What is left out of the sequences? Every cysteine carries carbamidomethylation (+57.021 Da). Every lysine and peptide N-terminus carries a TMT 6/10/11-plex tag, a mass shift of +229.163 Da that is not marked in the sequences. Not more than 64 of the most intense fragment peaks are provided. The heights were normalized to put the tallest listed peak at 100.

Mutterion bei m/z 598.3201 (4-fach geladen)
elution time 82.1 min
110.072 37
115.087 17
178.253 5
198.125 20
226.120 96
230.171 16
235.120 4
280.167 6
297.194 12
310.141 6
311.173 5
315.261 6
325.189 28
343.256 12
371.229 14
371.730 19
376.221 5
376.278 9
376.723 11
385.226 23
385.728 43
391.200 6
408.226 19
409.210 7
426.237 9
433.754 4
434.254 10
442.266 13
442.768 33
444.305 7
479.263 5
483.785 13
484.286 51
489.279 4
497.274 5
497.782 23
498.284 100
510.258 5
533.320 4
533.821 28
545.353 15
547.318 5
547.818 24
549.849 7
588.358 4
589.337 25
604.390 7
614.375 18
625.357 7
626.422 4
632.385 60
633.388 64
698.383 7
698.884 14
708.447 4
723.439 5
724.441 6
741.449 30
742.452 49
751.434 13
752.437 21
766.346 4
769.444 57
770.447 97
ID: M[Oxidation]CTQITEVDIAEQHIK [0.90]
Formula: C96[13C]8H174N24[15N]2O33S2; Precursor mass error: +5.3 ppm; Matched intensity: 7%; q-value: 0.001; Protein's organism: Desulfitobacterium hafniense
Identified fragments:
* 110.07 = immonium H
* 230.17 = intact tag
* 376.28 = y1
* 433.75 = y5-NH3(2+)
* 442.27 = y5(2+)
* 626.42 = y3
* 766.35 = b4

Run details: The sample was taken from Desulfitobacterium hafniense DCB-2. Sample details: strain: DCB-2; material: cells; extract: OFF-Gel peptide fraction; fraction: 03. The proteins had been digested by trypsin. Spectra were acquired by HCD fragmentation; the instrument was Orbitrap Fusion Lumos.